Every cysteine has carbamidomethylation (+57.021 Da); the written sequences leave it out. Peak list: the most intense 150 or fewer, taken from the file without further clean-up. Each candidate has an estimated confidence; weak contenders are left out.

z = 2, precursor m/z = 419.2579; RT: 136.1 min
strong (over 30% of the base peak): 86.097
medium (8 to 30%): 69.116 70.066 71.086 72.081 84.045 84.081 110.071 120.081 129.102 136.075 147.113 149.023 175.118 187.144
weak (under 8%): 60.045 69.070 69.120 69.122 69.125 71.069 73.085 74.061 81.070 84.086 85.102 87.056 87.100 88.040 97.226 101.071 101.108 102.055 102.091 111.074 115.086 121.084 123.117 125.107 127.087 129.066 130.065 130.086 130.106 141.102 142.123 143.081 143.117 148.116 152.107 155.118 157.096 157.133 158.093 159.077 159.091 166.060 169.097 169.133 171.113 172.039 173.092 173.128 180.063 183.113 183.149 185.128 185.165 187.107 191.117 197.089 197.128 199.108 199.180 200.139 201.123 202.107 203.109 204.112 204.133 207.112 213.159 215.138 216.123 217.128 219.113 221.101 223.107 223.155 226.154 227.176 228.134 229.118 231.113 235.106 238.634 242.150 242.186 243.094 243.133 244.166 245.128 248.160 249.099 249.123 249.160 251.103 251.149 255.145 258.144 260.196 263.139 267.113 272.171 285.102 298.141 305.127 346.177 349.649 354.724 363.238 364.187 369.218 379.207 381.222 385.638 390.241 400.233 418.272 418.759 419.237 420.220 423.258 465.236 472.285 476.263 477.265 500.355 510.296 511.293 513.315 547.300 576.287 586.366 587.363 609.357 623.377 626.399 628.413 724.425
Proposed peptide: LTISYLK (98%)
Error: +0.6 ppm | Cleavages seen: 6 of 6 | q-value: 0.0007 | Protein match: Neuronal PAS domain-containing protein 3 (npas3, A0A8M6YVR3) | Position in protein: 134-140 | Protein's organism: Danio rerio | Observed mass: 836.501 Da
Explained peaks:
60.045  imm. S
74.061  imm. T
84.081  imm. K-NH3
86.097  imm. L/I
87.100  imm. L/I iso1
101.108  imm. K
129.102  y1-H2O+
130.086  y1-NH3+
130.106  y1-H2O+ iso1
136.075  imm. Y
147.113  y1+
148.116  y1+ iso1
187.144  a2+
197.128  b2-H2O+
215.138  b2+
242.186  y2-H2O+
260.196  y2+
346.177  int ISY-H2O
364.187  int ISY
423.258  y3+
465.236  int TISY
510.296  y4+
623.377  y5+
724.425  y6+

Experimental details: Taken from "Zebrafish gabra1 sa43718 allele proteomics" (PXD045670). The sample was sourced from Danio rerio. Recorded for this sample: material: whole brain homogenate. Enzymatic digestion was performed using trypsin. The mass spectrometer used for acquisition was Q Exactive.